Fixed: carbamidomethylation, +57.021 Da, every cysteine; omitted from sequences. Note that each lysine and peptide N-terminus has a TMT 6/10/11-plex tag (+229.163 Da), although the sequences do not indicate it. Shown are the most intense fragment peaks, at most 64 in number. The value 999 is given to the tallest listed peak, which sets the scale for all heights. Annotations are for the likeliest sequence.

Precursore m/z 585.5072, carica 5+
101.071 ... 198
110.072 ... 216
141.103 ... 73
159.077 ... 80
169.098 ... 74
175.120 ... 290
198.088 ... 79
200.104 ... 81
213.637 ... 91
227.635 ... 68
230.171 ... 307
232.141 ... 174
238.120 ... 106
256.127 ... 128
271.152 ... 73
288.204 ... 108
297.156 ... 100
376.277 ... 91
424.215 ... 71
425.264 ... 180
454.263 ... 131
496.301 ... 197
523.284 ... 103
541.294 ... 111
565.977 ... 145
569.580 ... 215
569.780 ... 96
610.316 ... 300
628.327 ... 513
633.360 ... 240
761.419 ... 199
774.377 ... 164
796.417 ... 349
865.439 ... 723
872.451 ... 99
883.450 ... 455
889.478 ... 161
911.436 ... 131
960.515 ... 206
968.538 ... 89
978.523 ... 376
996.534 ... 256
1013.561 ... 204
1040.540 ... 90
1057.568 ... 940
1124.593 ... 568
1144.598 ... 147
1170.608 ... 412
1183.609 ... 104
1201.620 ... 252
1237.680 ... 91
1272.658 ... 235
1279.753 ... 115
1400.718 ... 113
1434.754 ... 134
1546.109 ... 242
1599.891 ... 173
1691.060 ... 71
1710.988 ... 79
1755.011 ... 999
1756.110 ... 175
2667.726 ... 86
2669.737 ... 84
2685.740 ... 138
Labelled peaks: 175.12 y1 +R, 288.20 y2 +L, 425.26 y3 +H, 496.30 y4 +A, 633.36 y5 +H, 761.42 y6 +Q, 889.48 y7 +Q, 960.52 y8 +A, 1057.57 y9 +P, 1144.60 y10 +S, 1201.62 y11 +G, 1272.66 y12 +A, 1400.72 y14 +GA, 454.26 b2 +SH, 227.64 b2++, 541.29 b3 +S, 271.15 b3++, 628.33 b4 +S, 796.42 b6 +PA, 883.45 b7 +S, 996.53 b8 +L, 1124.59 b9 +Q, 1237.68 b10 +L, 872.45 y7-NH3, 1040.54 y9-NH3, 1183.61 y11-H2O, 523.28 b3-H2O, 610.32 b4-H2O, 865.44 b7-H2O, 978.52 b8-H2O, 1434.75 b13-H2O, 968.54 a8, 141.10 internal PA-CO, 159.08 internal AS, 169.10 internal PA, 200.10 internal AQ, 297.16 internal PAQ, 101.07 imm Q, 110.07 imm H, 230.17 tag ion
Plausible peptides:
1. SHSSPASLQLGTGAGAAGSPAQQHAHLR - almost certain
Modified residues: only the fixed ones
Mass error: -0.5 ppm
Matched intensity: 68%
Bond coverage: 21 of 27
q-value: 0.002
Source protein: WW domain-containing transcription regulator protein 1 (WWTR1, Q9GZV5)
Residues: 87-114
Species: Homo sapiens
Precursor neutral mass: 2922.500 Da

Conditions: The biological source of the sample is Homo sapiens. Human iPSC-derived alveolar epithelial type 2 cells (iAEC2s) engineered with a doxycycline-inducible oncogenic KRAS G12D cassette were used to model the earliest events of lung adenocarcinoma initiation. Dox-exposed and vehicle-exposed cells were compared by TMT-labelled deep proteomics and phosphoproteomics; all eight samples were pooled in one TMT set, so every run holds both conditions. The digesting enzyme was trypsin. These spectra were measured on Q Exactive HF-X. Fragments with a clear isotope pattern were recalculated as singly charged ions.